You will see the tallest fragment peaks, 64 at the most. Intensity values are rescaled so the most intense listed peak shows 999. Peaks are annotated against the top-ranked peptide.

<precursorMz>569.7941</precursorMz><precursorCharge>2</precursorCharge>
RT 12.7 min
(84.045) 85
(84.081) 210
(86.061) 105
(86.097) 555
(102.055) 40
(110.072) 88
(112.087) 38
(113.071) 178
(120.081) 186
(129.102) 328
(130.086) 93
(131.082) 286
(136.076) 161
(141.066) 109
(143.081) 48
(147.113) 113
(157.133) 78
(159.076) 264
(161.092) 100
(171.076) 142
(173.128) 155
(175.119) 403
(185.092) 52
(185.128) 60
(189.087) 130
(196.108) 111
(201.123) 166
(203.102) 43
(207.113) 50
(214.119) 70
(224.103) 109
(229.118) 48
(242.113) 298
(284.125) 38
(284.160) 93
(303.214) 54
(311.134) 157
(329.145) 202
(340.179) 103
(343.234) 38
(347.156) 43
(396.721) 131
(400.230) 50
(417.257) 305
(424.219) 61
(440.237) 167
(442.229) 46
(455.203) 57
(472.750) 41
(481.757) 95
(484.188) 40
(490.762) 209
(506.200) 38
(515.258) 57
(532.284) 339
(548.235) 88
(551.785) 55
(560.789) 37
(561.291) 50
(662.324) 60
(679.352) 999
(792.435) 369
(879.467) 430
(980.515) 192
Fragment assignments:
| m/z | ion |
|---|---|
| 175.119 | y1 |
| 303.214 | y2 |
| 417.257 | y3 |
| 532.284 | y4 |
| 679.352 | y5 |
| 340.179 | y5(2+) |
| 792.435 | y6 |
| 396.721 | y6(2+) |
| 879.467 | y7 |
| 440.237 | y7(2+) |
| 980.515 | y8 |
| 490.762 | y8(2+) |
| 159.076 | b2 |
| 347.156 | b4 |
| 400.230 | y3-NH3 |
| 515.258 | y4-NH3 |
| 662.324 | y5-NH3 |
| 481.757 | y8-H2O(2+) |
| 141.066 | b2-H2O |
| 242.113 | b3-H2O |
| 329.145 | b4-H2O |
| 442.229 | b5-H2O |
| 131.082 | a2 |
| 560.789 | parent-H2O(2+) |
| 161.092 | int TS-CO |
| 171.076 | int TS-H2O |
| 173.128 | int SL-CO |
| 185.092 | int TT-H2O |
| 189.087 | int TS |
| 201.123 | int SL |
| 203.102 | int TT |
| 84.081 | imm. K-NH3 |
| 86.097 | imm. L/I |
| 112.087 | imm. R-NH3 |
| 120.081 | imm. F |
| 561.291 | parent-H2O(2+) 13C |
Candidate sequences:
  GTTSLFDNKR [90%]
PTMs: none | Theoretical neutral mass: 1137.5778 Da | Explained intensity: 74% | Backbone bonds with an ion: 8 of 9 | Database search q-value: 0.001 | Taxon: Tepidimicrobium xylanilyticum

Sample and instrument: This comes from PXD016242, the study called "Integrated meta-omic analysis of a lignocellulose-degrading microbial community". Enzyme: trypsin. Acquired on Q Exactive with HCD.